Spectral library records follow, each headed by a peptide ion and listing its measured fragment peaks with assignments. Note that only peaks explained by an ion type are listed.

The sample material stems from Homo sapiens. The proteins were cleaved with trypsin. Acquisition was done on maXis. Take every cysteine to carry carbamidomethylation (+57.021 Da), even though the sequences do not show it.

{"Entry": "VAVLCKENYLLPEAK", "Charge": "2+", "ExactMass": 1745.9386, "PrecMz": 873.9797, "ions": [[298.142, 20, "int(PEA)"], [402.215, 19, "int(LCK)"], [418.174, 14, "int(CKE)"], [444.244, 286, "y4"], [539.272, 13, "b9^2"], [557.339, 51, "y5"], [595.811, 11, "b10^2"], [800.439, 11, "b7"], [824.450, 28, "y14^2"], [865.475, 12, "precursor-17^2"], [914.467, 12, "b8"], [947.509, 11, "y8"], [1076.561, 16, "y9"], [1077.553, 22, "b9"], [1190.623, 50, "b10"], [1303.718, 87, "b11"], [1364.704, 86, "y11"], [1746.954, 1000, "precursor"]]}
P(correct): 99%